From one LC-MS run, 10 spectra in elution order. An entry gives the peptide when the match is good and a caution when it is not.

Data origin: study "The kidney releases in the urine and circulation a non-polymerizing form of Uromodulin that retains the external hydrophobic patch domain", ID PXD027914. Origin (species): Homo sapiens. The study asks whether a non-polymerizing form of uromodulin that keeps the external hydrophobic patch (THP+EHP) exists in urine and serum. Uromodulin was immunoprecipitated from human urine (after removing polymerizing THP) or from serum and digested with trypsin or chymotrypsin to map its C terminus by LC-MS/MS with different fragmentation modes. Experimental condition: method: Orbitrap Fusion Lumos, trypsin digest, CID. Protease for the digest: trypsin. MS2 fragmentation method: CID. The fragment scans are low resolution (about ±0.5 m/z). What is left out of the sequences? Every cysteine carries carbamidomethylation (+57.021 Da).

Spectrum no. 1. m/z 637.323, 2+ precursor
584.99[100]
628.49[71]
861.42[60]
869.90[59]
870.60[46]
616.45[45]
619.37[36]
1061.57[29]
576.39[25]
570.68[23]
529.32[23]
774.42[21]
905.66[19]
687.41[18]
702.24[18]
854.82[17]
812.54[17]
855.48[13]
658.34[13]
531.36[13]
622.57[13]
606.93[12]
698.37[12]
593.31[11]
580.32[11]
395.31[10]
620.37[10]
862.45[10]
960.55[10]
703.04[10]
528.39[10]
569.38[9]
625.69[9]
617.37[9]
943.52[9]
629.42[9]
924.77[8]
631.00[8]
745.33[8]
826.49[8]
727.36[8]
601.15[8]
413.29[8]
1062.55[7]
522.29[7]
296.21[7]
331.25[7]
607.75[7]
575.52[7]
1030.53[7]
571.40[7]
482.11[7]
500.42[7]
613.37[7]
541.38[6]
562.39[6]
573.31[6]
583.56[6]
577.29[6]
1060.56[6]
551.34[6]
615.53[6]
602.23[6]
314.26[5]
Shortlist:
1. NVKENIQDNIS (75%)
Fragment ions: a3 (314.26), b9(2+) (528.39), y5 (576.39), y5+i (577.29), y10(2+) (580.32), b10(2+) or b5 (584.99), precursor-H2O(2+) (628.49), b6 (698.37), b7 (826.49), y9 (1060.56)

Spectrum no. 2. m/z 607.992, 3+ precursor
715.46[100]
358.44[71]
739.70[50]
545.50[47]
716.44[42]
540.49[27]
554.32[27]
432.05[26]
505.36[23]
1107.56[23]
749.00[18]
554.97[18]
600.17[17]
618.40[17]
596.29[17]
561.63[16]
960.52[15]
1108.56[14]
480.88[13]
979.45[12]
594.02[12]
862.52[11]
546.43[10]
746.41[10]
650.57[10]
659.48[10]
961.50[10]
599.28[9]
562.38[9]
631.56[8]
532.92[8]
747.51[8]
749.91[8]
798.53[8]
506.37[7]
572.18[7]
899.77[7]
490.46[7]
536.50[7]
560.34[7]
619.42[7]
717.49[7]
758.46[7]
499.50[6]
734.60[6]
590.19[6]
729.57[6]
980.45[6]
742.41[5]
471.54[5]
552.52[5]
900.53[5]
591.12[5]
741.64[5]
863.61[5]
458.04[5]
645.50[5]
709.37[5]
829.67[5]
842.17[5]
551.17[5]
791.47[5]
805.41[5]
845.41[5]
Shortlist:
1. LKTQTN(+0.98)ASDFPIGTSLK (80%)
2. LKTQ(+0.98)TNASDFPIGTSLK (15%)
The peaks do not settle the modification site.
Fragment ions for the first candidate: y7(2+) (358.44), y8(2+) (432.05), b9(2+) (480.88), y5 (505.36), y5+i (506.37), y10(2+) (532.92), b10-H2O(2+) (545.50), b10(2+) or b5-H2O (554.32), b11-H2O(2+) (594.02), y6 (618.40), y6+i (619.42), b12-H2O(2+) (650.57), b12(2+) (659.48), y7 (715.46), y7+i (716.44), b7 (758.46), b8 (845.41), y8 (862.52), y8+i (863.61), b9 (960.52), b9+i (961.50), b10 (1107.56), b10+i (1108.56)

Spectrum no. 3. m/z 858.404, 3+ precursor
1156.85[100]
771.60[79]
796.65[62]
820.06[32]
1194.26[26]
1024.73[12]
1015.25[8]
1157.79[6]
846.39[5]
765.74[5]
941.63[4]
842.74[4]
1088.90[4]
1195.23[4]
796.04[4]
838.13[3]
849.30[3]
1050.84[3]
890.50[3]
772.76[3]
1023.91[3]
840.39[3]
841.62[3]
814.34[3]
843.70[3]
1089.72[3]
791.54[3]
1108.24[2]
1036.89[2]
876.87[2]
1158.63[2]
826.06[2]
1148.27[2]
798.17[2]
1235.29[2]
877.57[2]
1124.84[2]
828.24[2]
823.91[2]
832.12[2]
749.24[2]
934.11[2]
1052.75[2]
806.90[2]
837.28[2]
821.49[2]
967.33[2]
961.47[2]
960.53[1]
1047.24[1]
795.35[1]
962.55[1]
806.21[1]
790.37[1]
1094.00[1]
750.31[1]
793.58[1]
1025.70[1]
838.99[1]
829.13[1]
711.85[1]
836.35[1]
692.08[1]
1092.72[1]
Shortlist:
1. NFPDAFEYNN(+0.98)VSRQPETVAVM(+15.99)K (35%)
2. NFPDAFEYN(+0.98)NVSRQPETVAVM(+15.99)K (30%)
3. NFPDAFEYNNVSRQ(+0.98)PETVAVM(+15.99)K (20%)
The peaks do not settle the modification site.
Fragment ions for the first candidate: y20(3+) (771.60), y15(2+) (876.87), y8 (890.50), y16(2+) (941.63), y17(2+) (1015.25), y19(2+) (1108.24), y20(2+) (1156.85)

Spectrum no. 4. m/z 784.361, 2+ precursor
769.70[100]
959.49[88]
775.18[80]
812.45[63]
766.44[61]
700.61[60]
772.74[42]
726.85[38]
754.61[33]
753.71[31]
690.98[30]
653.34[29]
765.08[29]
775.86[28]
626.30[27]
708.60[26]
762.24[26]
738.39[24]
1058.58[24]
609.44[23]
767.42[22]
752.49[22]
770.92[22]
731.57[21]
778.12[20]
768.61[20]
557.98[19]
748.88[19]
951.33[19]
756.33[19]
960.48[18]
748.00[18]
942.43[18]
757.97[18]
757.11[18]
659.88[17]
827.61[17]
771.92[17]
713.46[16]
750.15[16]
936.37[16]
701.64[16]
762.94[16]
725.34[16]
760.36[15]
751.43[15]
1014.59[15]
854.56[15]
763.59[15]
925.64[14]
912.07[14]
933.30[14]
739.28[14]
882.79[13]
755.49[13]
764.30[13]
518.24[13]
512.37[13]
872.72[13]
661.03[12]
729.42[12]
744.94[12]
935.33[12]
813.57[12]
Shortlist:
1. N(+0.98)FSCVFWNTHVR (99%)
Residues the ladder does not order: F2-C4, T9-R12
Fragment ions: y4 (512.37), y5 (626.30), y11(2+) (726.85), b6 (756.33), precursor-H2O(2+) (775.18), y6 (812.45), y6+i (813.57), b7 (942.43), y7 (959.49), y7+i (960.48), y8 (1058.58)

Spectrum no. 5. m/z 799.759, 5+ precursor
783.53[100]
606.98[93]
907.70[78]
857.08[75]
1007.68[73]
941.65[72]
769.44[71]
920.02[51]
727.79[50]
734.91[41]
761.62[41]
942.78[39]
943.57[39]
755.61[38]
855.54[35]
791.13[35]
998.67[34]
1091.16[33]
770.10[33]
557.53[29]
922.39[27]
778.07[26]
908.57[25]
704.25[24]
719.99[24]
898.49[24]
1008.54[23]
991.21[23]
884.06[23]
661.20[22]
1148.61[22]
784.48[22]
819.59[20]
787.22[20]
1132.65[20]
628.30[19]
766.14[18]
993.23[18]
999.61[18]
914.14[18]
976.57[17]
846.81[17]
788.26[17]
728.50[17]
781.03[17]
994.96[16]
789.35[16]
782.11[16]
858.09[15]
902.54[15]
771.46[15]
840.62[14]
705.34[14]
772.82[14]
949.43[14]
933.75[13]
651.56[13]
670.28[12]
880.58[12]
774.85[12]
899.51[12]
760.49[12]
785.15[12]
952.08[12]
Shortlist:
1. REGDHEFLEVPEAQEDVEATFPVHQPGN(+0.98)YSCSYR isolated at M+1 (80%)
Fragment ions: b9(2+) (557.53), b10(2+) (606.98), b12(2+) (719.99), b19(3+) (727.79), y12(2+) (734.91), b13(2+) (755.61), b20(3+) (761.62), y13(2+) (783.53), b14(2+) (819.59), y14(2+) (857.08), b15(2+) (884.06), b16(2+) (941.65), b17(2+) (991.21), y17(2+) (1007.68), b19(2+) or y28(3+) (1091.16)

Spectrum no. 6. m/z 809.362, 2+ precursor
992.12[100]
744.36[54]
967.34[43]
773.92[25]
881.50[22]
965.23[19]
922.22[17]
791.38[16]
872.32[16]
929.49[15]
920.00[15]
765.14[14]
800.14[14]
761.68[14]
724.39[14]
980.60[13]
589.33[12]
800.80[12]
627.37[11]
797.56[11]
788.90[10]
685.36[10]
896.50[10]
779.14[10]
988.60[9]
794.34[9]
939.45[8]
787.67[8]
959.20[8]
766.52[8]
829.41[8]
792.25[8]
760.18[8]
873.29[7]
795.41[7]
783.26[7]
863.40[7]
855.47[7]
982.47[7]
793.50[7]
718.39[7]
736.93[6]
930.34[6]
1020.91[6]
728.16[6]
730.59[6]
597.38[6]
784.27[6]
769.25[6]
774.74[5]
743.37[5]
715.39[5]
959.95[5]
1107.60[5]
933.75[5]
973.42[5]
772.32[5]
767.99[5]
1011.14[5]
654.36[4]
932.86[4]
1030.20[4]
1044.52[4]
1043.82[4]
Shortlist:
1. FTFDDYTMHWVR (99%)
Residues the ladder does not order: F1-T2, F3-D4, T7-M8, H9-R12
Fragment ions: y4 (597.38), y10(2+) (685.36), y6 (829.41), b7-H2O (872.32), b7-H2O+i (873.29), y7 (992.12), y8 (1107.60)

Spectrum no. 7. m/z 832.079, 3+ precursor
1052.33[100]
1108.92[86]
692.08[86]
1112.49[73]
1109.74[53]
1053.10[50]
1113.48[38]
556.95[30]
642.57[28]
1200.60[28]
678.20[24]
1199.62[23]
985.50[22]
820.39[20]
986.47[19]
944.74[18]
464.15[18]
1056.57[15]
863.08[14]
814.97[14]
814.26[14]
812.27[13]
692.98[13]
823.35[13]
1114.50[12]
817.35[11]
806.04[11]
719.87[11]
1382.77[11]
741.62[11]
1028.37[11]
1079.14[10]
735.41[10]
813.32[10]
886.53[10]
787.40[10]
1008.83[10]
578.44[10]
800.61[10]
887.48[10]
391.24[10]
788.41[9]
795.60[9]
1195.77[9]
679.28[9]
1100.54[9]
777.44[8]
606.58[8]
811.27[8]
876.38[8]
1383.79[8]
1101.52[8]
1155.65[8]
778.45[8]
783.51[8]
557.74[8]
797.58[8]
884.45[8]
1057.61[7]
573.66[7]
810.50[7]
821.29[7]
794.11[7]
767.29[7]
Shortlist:
1. GLLYAASHSGVVQVPMAN(+0.98)CSLYR (70%)
Fragment ions: y9(2+) (556.95), b12(2+) (578.44), y10(2+) (606.58), b13(2+) (642.57), b14(2+) (692.08), y12(2+) (719.87), b16(2+) (806.04), y7 (884.45), b11 (1056.57), b11+i (1057.61), b21(2+) (1079.14), y9 (1112.49), y9+i (1113.48), b12 (1155.65), b14 (1382.77), b14+i (1383.79)

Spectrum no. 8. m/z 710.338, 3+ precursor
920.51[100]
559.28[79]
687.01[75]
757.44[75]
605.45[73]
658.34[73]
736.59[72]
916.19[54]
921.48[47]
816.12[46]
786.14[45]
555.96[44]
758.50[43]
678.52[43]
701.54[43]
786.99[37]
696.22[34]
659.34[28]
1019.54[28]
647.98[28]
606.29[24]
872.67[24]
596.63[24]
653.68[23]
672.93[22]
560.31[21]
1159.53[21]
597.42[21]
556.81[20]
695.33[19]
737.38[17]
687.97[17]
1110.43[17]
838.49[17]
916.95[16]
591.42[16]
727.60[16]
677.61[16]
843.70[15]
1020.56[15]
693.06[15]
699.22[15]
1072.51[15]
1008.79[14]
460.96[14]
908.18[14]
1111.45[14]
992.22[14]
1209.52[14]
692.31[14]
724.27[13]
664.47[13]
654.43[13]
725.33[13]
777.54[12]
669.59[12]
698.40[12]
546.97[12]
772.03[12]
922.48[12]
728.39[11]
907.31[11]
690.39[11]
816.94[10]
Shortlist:
1. LGQSLDCNAEVYVVPWEK with a sodium ion in place of a proton (+21.982 Da) (unlocalised) (90%)
Fragment ions: y7(2+) (460.96), b10(2+) (555.96), y4 (559.28), y4+i (560.31), b11(2+) (605.45), y5 (658.34), y5+i (659.34), y11(2+) (678.52), b12(2+) (687.01), b13(2+) (736.59), y6 (757.44), b14(2+) (786.14), y13(2+) (816.12), y14(2+) (872.67), y15(2+) (916.19), y7 (920.51), y7+i (921.48), b17(2+) (992.22), y17(2+) (1008.79), y8 (1019.54), y8+i (1020.56), b10 (1110.43), b10+i (1111.45), b11 (1209.52)

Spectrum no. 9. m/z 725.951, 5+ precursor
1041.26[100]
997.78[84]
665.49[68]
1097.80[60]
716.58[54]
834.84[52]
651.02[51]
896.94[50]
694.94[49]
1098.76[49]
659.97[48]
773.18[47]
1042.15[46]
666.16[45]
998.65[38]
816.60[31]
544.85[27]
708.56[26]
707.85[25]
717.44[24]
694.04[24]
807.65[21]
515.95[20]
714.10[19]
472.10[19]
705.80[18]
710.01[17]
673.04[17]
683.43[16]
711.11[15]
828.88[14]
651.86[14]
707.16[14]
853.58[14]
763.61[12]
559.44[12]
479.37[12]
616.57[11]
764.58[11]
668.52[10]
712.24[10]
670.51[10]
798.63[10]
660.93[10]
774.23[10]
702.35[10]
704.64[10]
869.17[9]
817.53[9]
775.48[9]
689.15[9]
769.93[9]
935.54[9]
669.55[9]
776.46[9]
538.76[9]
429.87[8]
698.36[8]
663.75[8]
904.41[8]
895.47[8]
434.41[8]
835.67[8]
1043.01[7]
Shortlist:
1. HRGGSVTYVCGGSLISPCWVISATHCFIDYPK isolated at M+1 (85%)
Residues the ladder does not order: H1-Y8, P17-C18, W19-H25, C26-K32
Fragment ions: b8(2+) (429.87), b9(2+) (479.37), b10(2+) (559.44), b12(2+) (616.57), b13(2+) (659.97), y16(3+) (665.49), b14(2+) (716.58), y19(3+) (769.93), b15(2+) (773.18), b16(2+) (816.60), y14(2+) (869.17), b25(3+) (895.47), y16(2+) or b27(3+) (997.78), y17(2+) (1041.26), y18(2+) (1097.80)

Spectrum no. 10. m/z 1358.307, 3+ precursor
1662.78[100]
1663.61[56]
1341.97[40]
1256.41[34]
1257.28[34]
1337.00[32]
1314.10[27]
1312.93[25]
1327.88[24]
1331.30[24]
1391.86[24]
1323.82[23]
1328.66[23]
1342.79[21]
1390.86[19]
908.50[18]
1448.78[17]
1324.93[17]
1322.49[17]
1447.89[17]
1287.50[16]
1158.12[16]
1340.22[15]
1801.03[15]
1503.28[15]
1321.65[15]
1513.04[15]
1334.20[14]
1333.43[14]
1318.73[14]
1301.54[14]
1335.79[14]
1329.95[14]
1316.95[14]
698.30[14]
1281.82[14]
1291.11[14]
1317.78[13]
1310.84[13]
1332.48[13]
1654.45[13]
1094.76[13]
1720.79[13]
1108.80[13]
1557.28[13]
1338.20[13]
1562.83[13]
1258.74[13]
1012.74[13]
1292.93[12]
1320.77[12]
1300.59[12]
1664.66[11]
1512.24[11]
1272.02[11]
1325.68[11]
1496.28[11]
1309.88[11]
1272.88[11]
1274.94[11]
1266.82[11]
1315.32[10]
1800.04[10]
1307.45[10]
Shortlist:
1. VNLFCDPGFQ(+0.98)LVGNPVQYCLNQGQWTQPLPHCER (30%)
2. VNLFCDPGFQLVGN(+0.98)PVQYCLNQGQWTQPLPHCER (15%)
3. VNLFCDPGFQLVGNPVQYCLNQGQWTQ(+0.98)PLPHCER (10%)
4. VNLFCDPGFQLVGNPVQYCLN(+0.98)QGQWTQPLPHCER (10%)
The peaks do not settle the modification site.
Fragment ions for the first candidate: y5 (698.30), y7 (908.50), y16(2+) (1012.74), y18(2+) (1158.12), y20(2+) (1256.41), y10 (1323.82), y10+i (1324.93), y22(2+) (1341.97), b12 (1391.86), y24(2+) (1447.89), b13 (1448.78), y25(2+) (1512.24), b14 (1562.83), y28(2+) (1662.78), y29(2+) (1720.79)